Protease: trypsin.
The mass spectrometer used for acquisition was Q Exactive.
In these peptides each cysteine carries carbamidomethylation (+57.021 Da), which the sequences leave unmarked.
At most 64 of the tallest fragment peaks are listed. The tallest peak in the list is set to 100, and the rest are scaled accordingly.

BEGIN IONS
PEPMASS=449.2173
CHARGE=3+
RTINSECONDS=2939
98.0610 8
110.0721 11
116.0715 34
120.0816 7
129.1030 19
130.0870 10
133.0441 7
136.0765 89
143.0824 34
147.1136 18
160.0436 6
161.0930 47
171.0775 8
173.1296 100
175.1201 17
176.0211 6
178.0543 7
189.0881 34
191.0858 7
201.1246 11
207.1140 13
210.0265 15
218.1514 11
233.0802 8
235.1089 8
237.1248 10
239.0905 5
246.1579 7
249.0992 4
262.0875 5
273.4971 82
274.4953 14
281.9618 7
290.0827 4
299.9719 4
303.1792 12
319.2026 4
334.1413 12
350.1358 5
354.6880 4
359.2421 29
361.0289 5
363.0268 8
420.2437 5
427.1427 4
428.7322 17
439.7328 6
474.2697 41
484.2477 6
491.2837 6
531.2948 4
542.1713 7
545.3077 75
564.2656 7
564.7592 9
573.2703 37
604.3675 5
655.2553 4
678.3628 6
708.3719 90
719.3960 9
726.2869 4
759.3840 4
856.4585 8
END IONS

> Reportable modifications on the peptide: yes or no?
Nope.

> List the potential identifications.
{"SLCEHDLATTAK": 0.99}

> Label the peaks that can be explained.
a2: 173.1296
y10(2+): 573.2703
y1-H2O: 129.1030
y1: 147.1136
y8(2+): 428.7322
b2: 201.1246
immonium H: 110.0721
y2: 218.1514
y1-NH3: 130.0870
y7: 719.3960
b10(2+): 564.7592
y8: 856.4585
int. CEHD: 542.1713
immonium C(cam): 133.0441
y10-H2O(2+): 564.2656
y9-H2O(2+): 484.2477
y5: 491.2837
y6: 604.3675
y4: 420.2437
y3: 319.2026
int. CEH: 427.1427

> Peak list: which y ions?
y1, y2, y3, y4, y5, y6, y7, y8 and y10.